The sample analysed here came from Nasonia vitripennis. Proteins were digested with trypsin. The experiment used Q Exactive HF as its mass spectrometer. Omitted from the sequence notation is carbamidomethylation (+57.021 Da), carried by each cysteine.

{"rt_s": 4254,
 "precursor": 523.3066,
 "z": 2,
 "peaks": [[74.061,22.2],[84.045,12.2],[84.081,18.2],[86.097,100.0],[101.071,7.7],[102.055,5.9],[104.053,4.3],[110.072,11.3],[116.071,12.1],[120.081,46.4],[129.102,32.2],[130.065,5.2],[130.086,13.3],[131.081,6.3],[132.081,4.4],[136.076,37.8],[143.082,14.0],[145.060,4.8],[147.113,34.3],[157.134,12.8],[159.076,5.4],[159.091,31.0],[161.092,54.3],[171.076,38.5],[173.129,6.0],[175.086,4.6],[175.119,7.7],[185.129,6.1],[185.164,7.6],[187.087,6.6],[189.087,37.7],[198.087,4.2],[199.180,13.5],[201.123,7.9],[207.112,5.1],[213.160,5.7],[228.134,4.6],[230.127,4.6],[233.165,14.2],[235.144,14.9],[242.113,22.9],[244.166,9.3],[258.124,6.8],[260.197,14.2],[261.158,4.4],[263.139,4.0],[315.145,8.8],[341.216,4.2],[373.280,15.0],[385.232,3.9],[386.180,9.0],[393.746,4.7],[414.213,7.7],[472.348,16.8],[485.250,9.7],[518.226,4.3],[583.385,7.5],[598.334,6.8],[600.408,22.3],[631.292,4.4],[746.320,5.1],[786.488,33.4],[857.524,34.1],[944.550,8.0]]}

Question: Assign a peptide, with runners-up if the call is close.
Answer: TSAWQVLLK - 99%

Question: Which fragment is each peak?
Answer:
a1	74.061
imm Q-17	84.045
imm K-17	84.081
imm L/I	86.097
imm Q	101.071
y1-18	129.102
y1-17	130.086
int SA-28	131.081
y1	147.113
int SA	159.076
imm W	159.091
a2	161.092
b2-18	171.076
int VL-28	185.164
b2	189.087
int VL	213.160
int QV	228.134
int AW-28	230.127
b3-18	242.113
int AW	258.124
y2	260.197
int WQ	315.145
int QVL	341.216
y3	373.280
y6-17^2+	385.232
int AWQ	386.180
y6^2+	393.746
int WQV	414.213
y4	472.348
int AWQV	485.250
y5-17	583.385
y5	600.408
y6	786.488
y7	857.524
y8	944.550

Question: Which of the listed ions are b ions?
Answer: b2.

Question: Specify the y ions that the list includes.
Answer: y1, y2, y3, y4, y5, y6, y7 and y8.